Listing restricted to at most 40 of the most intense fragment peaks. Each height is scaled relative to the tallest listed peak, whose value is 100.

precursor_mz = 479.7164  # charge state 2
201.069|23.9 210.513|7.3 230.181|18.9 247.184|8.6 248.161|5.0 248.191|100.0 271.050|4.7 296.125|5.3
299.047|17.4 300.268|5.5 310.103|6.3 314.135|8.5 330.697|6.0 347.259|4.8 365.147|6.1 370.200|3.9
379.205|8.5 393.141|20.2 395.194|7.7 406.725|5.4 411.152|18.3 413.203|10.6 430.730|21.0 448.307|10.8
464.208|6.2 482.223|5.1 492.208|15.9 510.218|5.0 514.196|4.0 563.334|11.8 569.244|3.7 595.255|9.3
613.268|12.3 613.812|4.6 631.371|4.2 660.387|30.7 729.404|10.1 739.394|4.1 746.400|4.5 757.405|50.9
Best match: MS[Phospho]PDTVPK[Label:2H(4)]
Posterior probability: 99%
Other contenders: n/a
Mods: phosphorylation on S2 and a SILAC label on K8
Elemental formula: C37H60[2H]4N9O16PS
Calculated mass: 957.4180 Da
Mass error: +0.2 ppm
Share of listed intensity explained: 58%
Bonds covered: 5 of 7
Observed mass: 957.418 Da
Ion assignments:
248.191 y2
660.387 y6
201.069 b2-98
430.730 precursor-98(2+)
230.181 y2-18
299.047 b2
613.268 b6-98
563.334 y5
448.307 y4
413.203 int PDTV
729.404 y7-98
314.135 int PDT
330.697 y6(2+)
296.125 int PDT-18
347.259 y3
271.050 a2
514.196 b5-98

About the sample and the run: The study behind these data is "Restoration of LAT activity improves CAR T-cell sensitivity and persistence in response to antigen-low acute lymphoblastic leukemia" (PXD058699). Species of origin: Homo sapiens. Recorded for this sample: strain: Jurkat (CD22BBz CAR clone) co-incubated with NALM6; material: cells; time: 15 min co-incubation; extract: phosphopeptides (TiO2 and Fe-NTA enrichment); fraction: high pH fraction 5. Enzyme used for proteolysis: trypsin. Instrument used: Q Exactive HF-X. Fragmentation used: HCD.